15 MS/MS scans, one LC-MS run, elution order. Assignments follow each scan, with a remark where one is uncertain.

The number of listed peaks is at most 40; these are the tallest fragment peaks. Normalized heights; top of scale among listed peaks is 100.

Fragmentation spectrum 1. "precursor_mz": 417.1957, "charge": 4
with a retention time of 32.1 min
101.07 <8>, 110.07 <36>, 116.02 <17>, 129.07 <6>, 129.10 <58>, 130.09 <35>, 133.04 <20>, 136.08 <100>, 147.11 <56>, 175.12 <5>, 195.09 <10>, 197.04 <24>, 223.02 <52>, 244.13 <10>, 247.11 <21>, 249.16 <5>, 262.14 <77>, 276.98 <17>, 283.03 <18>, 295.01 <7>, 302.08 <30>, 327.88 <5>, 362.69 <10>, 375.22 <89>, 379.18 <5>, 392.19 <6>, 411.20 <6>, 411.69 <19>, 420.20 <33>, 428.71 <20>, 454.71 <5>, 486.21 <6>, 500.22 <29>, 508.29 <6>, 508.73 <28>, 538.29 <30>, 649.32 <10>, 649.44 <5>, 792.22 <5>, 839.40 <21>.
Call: KIEHTDDC(cam)QYLDK with an M+1 precursor [0.99]
Monoisotopic mass: 1663.7512 Da
Fragment assignments:
- 136.08: imm Y
- 375.22: y3+
- 262.14: y2+
- 129.10: y1-H2O+
- 147.11: y1+
- 110.07: imm H
- 130.09: y1-NH3+
- 420.20: b7++
- 538.29: y4+
- 500.22: b8++
- 839.40: b7+
- 133.04: imm C(cam)
- 411.69: b7-NH3++
- 362.69: b6++
- 649.32: y5-NH3+
- 244.13: y2-H2O+
- 101.07: imm Q
- 411.20: b7-H2O++
- 508.29: b4+

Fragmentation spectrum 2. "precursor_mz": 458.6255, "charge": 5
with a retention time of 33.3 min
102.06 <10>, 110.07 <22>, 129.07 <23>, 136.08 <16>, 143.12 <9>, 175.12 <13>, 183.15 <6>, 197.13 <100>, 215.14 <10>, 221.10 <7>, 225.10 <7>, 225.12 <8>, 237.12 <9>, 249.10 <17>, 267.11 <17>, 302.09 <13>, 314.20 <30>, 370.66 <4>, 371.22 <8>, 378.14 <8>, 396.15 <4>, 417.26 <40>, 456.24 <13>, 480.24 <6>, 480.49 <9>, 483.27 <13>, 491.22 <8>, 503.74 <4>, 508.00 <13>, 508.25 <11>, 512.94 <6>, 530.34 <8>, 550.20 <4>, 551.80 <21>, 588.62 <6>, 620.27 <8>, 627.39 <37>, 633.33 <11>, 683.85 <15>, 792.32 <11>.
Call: EIEHEN(deam)GITYHSHNPINKR [0.90]
Monoisotopic mass: 2288.0934 Da
Fragment assignments:
- 417.26: y3+
- 627.39: y5+
- 314.20: y5++
- 110.07: imm H
- 551.80: y9++
- 249.10: internal-EH-H2O
- 267.11: internal-EH
- 136.08: imm Y
- 683.85: y11++
- 483.27: y8++
- 175.12: y1+
- 456.24: y11+++
- 633.33: y10++
- 792.32: b7-H2O+
- 102.06: a1+
- 215.14: a2+
- 620.27: b5-H2O+
- 225.12: b2-H2O+
- 530.34: y4+
- 378.14: internal-EHE-H2O
- 371.22: y6++
- 491.22: b4-H2O+
- 225.10: internal-HS
- 512.94: y13+++
- 396.15: internal-EHE

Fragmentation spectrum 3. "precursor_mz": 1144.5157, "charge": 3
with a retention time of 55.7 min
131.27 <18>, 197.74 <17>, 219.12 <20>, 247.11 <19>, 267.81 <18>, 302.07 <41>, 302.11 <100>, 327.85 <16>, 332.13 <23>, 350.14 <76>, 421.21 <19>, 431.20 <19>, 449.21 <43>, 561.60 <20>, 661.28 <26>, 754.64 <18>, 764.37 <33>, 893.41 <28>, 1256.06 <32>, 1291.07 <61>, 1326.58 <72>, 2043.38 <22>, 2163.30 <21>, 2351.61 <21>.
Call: TTM(ox)VTEVAAGEETVKDDNNNSNTVEGSDC(cam)VVK with an M+2 precursor [0.60]
Fragment assignments:
- 350.14: b3+
- 1326.58: y25++
- 1291.07: y24++
- 449.21: b4+
- 764.37: y7+
- 893.41: y8+
- 661.28: b6-H2O+
- 332.13: b3-H2O+
- 219.12: internal-M(ox)V-CO
- 431.20: b4-H2O+
- 247.11: internal-M(ox)V
- 421.21: a4+

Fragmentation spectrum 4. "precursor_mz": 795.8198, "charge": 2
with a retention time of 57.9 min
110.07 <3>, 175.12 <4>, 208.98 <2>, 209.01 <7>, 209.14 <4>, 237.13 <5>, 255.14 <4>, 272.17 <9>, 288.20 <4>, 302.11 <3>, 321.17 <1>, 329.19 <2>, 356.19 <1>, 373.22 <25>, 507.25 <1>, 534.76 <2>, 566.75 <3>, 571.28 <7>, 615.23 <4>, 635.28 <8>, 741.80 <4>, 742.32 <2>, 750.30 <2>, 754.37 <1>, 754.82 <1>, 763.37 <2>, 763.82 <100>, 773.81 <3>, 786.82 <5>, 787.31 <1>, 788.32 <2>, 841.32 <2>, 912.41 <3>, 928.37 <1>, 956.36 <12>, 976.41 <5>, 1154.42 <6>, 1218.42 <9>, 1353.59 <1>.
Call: C(pyrocam)WERPEDM(ox)DTPR [0.70]
Fragment assignments:
- 763.82: parent-CH4SO++
- 373.22: y3+
- 956.36: b7+
- 1218.42: b9+
- 272.17: y2+
- 635.28: y5+
- 571.28: y5-CH4SO+
- 1154.42: b9-CH4SO+
- 786.82: parent-H2O++
- 976.41: y8+
- 175.12: y1+
- 615.23: b4+
- 255.14: y2-NH3+
- 912.41: y8-CH4SO+
- 566.75: y9++
- 750.30: y6+
- 841.32: b6+
- 534.76: y9-CH4SO++
- 787.31: parent-NH3++
- 356.19: y3-NH3+

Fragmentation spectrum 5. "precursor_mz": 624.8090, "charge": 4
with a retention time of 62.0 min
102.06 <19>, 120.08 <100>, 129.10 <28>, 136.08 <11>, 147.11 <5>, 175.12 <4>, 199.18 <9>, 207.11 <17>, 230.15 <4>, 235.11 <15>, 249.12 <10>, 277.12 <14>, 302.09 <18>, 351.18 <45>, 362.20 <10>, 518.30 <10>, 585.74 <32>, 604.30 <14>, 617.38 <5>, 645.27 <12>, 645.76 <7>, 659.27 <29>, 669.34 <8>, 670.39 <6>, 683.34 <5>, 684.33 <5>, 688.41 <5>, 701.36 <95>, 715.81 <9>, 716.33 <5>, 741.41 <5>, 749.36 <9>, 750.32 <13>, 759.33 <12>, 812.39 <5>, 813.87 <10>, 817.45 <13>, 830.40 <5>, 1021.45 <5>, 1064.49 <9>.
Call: VAKEELAQEC(cam)DYEIEAVSQKR with an M+1 precursor [0.90]
Monoisotopic mass: 2494.2010 Da
Fragment assignments:
- 102.06: imm E
- 817.45: y7+
- 136.08: imm Y
- 518.30: y4+
- 813.87: y13++
- 362.20: b7-H2O++
- 749.36: y12++
- 669.34: y11++
- 670.39: b6+
- 617.38: y5+
- 688.41: y6+
- 741.41: b7+
- 175.12: y1+

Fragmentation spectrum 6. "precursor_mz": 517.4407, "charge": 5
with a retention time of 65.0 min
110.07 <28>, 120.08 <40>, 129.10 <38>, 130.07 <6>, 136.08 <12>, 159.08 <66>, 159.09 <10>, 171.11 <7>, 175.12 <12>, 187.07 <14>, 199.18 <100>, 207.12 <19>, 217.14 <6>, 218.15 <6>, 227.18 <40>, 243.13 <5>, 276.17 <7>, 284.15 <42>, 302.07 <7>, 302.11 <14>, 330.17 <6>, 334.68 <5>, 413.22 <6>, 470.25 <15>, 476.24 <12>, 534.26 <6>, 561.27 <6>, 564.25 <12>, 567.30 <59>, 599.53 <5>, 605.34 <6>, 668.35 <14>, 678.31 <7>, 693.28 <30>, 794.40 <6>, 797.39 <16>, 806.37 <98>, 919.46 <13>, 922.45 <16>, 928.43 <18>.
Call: DADKWM(ox)FAGHEVHIMETPGHTR with an M+2 precursor [0.70]; else DADKW(ox)MFAGHEVHIMETPGHTR with an M+2 precursor [0.15]
Fragment assignments under the best match:
- 159.08: a2+
- 567.30: y5+
- 284.15: y5++
- 120.08: imm F
- 110.07: imm H
- 207.12: y3++
- 928.43: y8+
- 797.39: y7+
- 470.25: y4+
- 187.07: b2+
- 668.35: y6+
- 175.12: y1+
- 159.09: imm W
- 276.17: y2+
- 534.26: y14+++
- 413.22: y3+
- 334.68: y6++

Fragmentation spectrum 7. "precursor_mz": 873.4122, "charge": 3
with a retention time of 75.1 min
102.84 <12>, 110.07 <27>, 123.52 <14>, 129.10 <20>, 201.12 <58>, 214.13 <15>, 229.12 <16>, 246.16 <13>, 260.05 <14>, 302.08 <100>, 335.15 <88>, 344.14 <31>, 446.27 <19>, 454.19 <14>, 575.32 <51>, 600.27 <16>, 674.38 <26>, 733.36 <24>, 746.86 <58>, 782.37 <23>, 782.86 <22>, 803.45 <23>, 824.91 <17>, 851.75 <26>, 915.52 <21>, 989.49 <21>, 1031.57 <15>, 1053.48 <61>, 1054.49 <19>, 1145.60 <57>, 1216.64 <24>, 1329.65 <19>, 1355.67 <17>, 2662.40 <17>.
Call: GRPLTLEDSEAGEHAPLM(ox)VFDC(cam)R with an M+2 precursor [0.60]
Fragment assignments:
- 335.15: y2+
- 1053.48: y8+
- 746.86: b14++
- 110.07: imm H
- 782.37: b15++
- 214.13: b2+

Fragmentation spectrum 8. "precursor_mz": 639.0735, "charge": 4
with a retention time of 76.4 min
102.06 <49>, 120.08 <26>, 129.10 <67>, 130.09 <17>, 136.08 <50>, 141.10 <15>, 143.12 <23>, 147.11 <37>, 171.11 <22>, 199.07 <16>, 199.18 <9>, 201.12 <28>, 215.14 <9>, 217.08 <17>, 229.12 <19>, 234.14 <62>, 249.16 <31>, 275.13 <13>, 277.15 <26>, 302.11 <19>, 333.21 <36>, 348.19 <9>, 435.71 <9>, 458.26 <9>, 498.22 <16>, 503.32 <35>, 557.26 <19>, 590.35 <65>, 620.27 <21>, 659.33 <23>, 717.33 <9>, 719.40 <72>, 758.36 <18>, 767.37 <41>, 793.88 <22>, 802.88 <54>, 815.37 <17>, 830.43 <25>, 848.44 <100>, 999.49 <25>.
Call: KLTDSGDEKETISEAVEESGLVSK with an M+2 precursor [0.99]
Monoisotopic mass: 2550.2548 Da
Fragment assignments:
- 848.44: y8+
- 719.40: y7+
- 129.10: y1-H2O+
- 590.35: y6+
- 234.14: y2+
- 802.88: b15++
- 102.06: imm E
- 767.37: b14++
- 147.11: y1+
- 333.21: y3+
- 503.32: y5+
- 201.12: internal-IS
- 830.43: y8-H2O+
- 143.12: internal-AV-CO
- 659.33: b12++
- 171.11: internal-AV
- 793.88: b15-H2O++
- 229.12: internal-VE
- 758.36: b14-H2O++
- 130.09: y1-NH3+
- 217.08: internal-TD
- 199.07: internal-TD-H2O
- 458.26: b4+
- 717.33: b7+
- 215.14: y4-NH3++

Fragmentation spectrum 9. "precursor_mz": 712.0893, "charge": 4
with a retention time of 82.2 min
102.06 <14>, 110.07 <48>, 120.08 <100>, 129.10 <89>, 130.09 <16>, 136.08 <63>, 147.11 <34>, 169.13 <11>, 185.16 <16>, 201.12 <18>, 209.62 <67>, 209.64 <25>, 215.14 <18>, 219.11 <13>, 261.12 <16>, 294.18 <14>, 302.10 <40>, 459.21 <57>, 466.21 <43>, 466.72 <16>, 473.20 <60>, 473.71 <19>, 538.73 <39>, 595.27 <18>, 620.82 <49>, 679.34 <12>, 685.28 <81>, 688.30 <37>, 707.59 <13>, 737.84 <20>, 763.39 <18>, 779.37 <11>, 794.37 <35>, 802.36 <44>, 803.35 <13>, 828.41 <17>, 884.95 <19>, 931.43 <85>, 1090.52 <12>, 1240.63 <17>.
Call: KVC(cam)C(cam)HPYMLEGVEPVIHDANEAFK with an M+2 precursor [0.99]
Monoisotopic mass: 2842.3241 Da
Fragment assignments:
- 120.08: imm F
- 129.10: y1-H2O+
- 931.43: y8+
- 685.28: b5+
- 136.08: imm Y
- 473.20: b7++
- 459.21: b11+++
- 620.82: y11++
- 110.07: imm H
- 802.36: b13++
- 466.21: y8++
- 538.73: b8++
- 688.30: b11++
- 794.37: y7+
- 147.11: y1+
- 737.84: b12++
- 763.39: y14++
- 595.27: b9++
- 1240.63: y11+
- 130.09: y1-NH3+
- 261.12: internal-PY
- 294.18: y2+
- 102.06: imm E
- 219.11: internal-AF
- 679.34: y6+

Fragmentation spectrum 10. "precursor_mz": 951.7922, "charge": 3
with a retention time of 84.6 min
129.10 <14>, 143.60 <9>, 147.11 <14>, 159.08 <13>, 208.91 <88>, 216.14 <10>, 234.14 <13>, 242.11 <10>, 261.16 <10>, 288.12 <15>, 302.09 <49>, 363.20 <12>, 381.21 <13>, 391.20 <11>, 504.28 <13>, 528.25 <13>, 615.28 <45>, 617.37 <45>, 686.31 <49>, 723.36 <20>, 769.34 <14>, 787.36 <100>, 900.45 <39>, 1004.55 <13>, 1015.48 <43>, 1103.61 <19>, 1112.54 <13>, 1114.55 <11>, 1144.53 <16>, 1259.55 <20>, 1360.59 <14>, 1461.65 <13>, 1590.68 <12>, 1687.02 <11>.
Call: DKFLIQSTAVSAETTDEDITASM(ox)FSK with an M+2 precursor [0.99]
Monoisotopic mass: 2850.3481 Da
Fragment assignments:
- 787.36: y7+
- 686.31: y6+
- 617.37: b5+
- 615.28: y5+
- 1015.48: y9+
- 900.45: y8+
- 723.36: y7-CH4SO+
- 1259.55: y11+
- 1103.61: b10+
- 1144.53: y10+
- 288.12: internal-SAE
- 129.10: y1-H2O+
- 147.11: y1+
- 769.34: y7-H2O+
- 1360.59: y12+
- 1461.65: y13+
- 234.14: y2+
- 504.28: b4+
- 381.21: y3+
- 1004.55: b9+
- 159.08: internal-SA
- 528.25: y4+
- 1590.68: y14+
- 363.20: a3+
- 391.20: b3+
- 216.14: a2+
- 261.16: internal-FL

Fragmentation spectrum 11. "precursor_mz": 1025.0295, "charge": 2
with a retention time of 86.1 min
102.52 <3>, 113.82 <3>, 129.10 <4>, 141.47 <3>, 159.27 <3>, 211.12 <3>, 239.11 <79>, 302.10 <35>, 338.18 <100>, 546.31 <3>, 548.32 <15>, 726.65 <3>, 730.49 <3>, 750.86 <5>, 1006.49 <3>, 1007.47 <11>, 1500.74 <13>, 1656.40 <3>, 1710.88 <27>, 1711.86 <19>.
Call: THVPIPNDGTDVWEINLK with an M+1 precursor [0.60]
Fragment assignments:
- 338.18: b3+
- 239.11: b2+
- 1710.88: y15+
- 548.32: b5+
- 1500.74: y13+
- 750.86: y13++
- 129.10: y1-H2O+
- 211.12: a2+

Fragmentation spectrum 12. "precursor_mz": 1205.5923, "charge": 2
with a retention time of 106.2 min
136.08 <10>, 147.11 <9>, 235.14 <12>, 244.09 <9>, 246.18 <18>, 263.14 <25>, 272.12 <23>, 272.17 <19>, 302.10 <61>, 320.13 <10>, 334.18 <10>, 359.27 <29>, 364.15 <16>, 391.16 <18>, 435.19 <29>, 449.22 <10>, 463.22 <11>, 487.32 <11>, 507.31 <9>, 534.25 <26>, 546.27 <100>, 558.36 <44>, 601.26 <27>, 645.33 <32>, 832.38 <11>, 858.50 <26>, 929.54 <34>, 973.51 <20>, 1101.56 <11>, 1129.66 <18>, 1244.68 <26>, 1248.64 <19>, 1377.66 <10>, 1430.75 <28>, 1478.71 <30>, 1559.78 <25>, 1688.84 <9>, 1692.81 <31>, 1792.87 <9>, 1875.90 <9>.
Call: VYAEASTQEDADSLANSVAQLVK with an M+1 precursor [0.99]
Monoisotopic mass: 2408.1707 Da
Fragment assignments:
- 302.10: internal-DAD
- 558.36: y5+
- 929.54: y9+
- 359.27: y3+
- 435.19: internal-YAEA
- 1430.75: y14+
- 534.25: b5+
- 858.50: y8+
- 1244.68: y12+
- 1559.78: y15+
- 263.14: b2+
- 272.12: internal-AEA
- 1129.66: y11+
- 246.18: y2+
- 364.15: internal-YAE
- 235.14: a2+
- 832.38: b8-H2O+
- 487.32: y4+
- 463.22: b4+
- 334.18: b3+
- 136.08: imm Y
- 147.11: y1+

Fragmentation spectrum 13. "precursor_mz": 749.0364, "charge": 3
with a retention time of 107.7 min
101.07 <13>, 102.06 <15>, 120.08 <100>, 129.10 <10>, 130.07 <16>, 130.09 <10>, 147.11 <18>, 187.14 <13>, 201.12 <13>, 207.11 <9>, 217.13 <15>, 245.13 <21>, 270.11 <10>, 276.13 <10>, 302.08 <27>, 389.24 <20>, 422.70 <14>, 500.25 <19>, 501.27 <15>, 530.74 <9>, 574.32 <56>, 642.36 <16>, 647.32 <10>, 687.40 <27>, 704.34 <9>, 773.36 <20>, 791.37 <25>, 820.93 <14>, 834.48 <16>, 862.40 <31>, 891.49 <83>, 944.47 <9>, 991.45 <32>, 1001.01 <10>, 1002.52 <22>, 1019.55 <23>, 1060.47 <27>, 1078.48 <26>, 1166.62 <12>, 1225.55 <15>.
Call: RDLDFGSAESFQGFLGQLEK with an M+1 precursor [0.99]
Monoisotopic mass: 2243.0859 Da
Fragment assignments:
- 120.08: imm F
- 891.49: y8+
- 574.32: y5+
- 991.45: b9+
- 862.40: b8+
- 687.40: y6+
- 1060.47: b10-H2O+
- 1078.48: b10+
- 791.37: b7+
- 1019.55: y9+
- 1002.52: y9-NH3+
- 389.24: y3+
- 773.36: b7-H2O+
- 500.25: b4+
- 147.11: y1+
- 834.48: y7+
- 102.06: imm E
- 1225.55: b11+
- 422.70: b8-H2O++
- 101.07: imm Q
- 1166.62: y10+
- 276.13: internal-FQ
- 130.09: y1-NH3+
- 129.10: y1-H2O+
- 647.32: b5+
- 704.34: b6+
- 530.74: b10-H2O++

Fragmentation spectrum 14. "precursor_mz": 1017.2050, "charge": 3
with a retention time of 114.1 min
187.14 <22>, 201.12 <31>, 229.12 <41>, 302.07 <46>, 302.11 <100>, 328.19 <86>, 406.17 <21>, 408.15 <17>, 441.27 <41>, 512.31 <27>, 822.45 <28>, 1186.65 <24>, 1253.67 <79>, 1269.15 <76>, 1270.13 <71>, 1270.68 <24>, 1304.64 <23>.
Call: DIVLAPLGLFPRPWPSTADISEGGQFHK with an M+1 precursor [0.60]
Fragment assignments:
- 328.19: b3+
- 1269.15: y23++
- 229.12: b2+
- 441.27: b4+
- 201.12: a2+
- 512.31: b5+

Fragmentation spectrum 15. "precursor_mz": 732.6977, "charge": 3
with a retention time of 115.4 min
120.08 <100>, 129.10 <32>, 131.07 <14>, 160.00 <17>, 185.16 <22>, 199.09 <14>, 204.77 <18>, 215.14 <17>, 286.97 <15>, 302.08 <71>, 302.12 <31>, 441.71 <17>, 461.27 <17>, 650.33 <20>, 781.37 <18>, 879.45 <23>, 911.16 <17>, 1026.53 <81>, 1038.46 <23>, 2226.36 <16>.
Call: HNPSTIMTSSLFSSMLNSLK with an M+1 precursor [0.90]
Monoisotopic mass: 2194.0762 Da
Fragment assignments:
- 120.08: imm F
- 1026.53: y9+
- 129.10: y1-H2O+
- 879.45: y8+
- 1038.46: b10-H2O+
- 650.33: b6+
- 781.37: b7+
- 441.71: b8++
- 215.14: internal-TI
- 461.27: y4+

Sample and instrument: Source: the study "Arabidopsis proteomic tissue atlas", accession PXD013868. Species: Arabidopsis thaliana. Atlas of the proteome and phosphoproteome of 30 tissues of Arabidopsis thaliana Col-0, with protein complex profiling by size-exclusion chromatography in leaf, flower and root, and a seed protein chase experiment with cycloheximide or MG132 over 8 to 24 h. Each sample was deeply fractionated offline, so runs are fractions of samples. Experimental condition: strain: Columbia-0; genotype: wild type. The enzyme used for digestion was trypsin. Mass spectrometer: Q Exactive HF. Fragmentation method: HCD.